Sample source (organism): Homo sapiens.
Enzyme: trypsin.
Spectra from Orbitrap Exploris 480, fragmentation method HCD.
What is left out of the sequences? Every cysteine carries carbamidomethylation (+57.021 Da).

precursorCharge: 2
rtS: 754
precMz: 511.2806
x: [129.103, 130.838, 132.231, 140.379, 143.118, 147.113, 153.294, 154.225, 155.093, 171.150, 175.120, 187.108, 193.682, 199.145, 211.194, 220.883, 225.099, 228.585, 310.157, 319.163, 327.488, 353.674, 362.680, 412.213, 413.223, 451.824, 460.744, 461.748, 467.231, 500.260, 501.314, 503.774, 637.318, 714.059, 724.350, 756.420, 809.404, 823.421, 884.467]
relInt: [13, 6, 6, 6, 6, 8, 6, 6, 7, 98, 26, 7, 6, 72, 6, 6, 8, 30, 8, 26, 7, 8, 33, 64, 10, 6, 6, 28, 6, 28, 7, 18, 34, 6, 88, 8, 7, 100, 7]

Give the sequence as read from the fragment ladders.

For precursor m/z 511.2806 and charge 2+: neutral mass 1020.547 Da.

y series | from C-terminus | start H2O + H+ (19.018):
y1 175.120: +156.102 = R
y3 413.223: +238.103 = a gap that could be H + T
y4 500.260: +87.037 = S
y5 637.318: +137.058 = H
y6 724.350: +87.032 = S
y7 823.421: +99.071 = V
MH+ exceeds the last y ion by 198.13, corresponding to tentatively V + V

Reading, N- to C-terminus: {198.13}VSHS{238.103}R (unresolved stretches are given as masses).

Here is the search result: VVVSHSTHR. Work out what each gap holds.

The gap of 198.13 is VV, calculated 198.137.
The gap of 238.103 is TH, calculated 238.107.
Peptide mass: 1020.546 Da (calculated).

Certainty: secure
Peak identities:
823.421  y7
171.150  a2
724.350  y6
199.145  b2
412.213  y7++
637.318  y5
362.680  y6++
461.748  y8++
500.260  y4
175.120  y1
319.163  y5++
413.223  y3
310.157  y5-H2O++
225.099  int. SH
353.674  y6-H2O++
187.108  int. VS